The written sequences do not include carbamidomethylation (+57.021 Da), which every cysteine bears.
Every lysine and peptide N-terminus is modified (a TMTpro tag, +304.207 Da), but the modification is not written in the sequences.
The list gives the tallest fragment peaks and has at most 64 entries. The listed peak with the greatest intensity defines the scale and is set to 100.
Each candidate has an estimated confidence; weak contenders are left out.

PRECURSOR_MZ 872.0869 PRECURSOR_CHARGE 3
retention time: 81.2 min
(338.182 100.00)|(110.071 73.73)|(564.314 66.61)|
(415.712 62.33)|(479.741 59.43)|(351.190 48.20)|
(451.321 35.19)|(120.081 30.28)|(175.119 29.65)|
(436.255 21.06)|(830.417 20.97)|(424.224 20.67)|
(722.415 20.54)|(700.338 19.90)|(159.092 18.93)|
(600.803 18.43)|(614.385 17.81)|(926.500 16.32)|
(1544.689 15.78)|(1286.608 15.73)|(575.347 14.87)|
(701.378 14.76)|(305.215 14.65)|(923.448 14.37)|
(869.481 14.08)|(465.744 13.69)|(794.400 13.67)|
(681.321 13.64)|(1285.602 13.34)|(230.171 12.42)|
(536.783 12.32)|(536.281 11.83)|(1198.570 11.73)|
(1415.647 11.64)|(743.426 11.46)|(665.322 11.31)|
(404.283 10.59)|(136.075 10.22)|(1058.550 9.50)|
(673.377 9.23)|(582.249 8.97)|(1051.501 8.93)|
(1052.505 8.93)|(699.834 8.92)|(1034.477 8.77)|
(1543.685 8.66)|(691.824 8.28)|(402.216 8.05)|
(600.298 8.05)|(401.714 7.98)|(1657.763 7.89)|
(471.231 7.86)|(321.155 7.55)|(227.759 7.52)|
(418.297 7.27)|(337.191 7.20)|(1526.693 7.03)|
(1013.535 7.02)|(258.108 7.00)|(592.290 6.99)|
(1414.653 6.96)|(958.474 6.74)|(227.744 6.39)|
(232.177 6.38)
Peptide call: MQHEQLEESFQELVEDYR (confidence 99%)
Elemental formula: C107[13C]7H173N27[15N]2O39S | Precursor error: +1.8 ppm | Intensity explained: 72% | Backbone bonds with an ion: 16 of 17 | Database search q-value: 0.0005 | Protein: Histone acetyltransferase type B catalytic subunit (HAT1, O14929) | Protein positions: 393-410 | Species: Homo sapiens | Order taken from the database: E15-D16
Fragment annotation: y2 = 338.182, H immonium = 110.071, b2 = 564.314, b4++ = 415.712, b5++ = 479.741, b3++ = 351.190, F immonium = 120.081, y1 = 175.119, b1 = 436.255, b4 = 830.417, b7++ = 600.803, y12 M+1 = 1544.689, y10 M+1 = 1286.608, b3 = 701.378, whole tag = 305.215, y7 = 923.448, y6 = 794.400, y5 = 681.321, y10 = 1285.602, b6++ M+1 = 536.783, b6++ = 536.281, y9 = 1198.570, y11 M+1 = 1415.647, b8++ = 665.322, Y immonium = 136.075, a3 = 673.377, y4 = 582.249, y8 = 1051.501, y8 M+1 = 1052.505, b9-H2O++ = 699.834, y8-NH3 = 1034.477, y12 = 1543.685, b5-NH3++ = 471.231, y2-NH3 = 321.155, int EQ = 258.108, b7-NH3++ = 592.290, y11 = 1414.653, b5 = 958.474

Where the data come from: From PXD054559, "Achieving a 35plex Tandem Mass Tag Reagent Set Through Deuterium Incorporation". The sample originates from Homo sapiens. Conditions of this sample: material: cells. Proteins were digested with trypsin. Peptides were fragmented with HCD.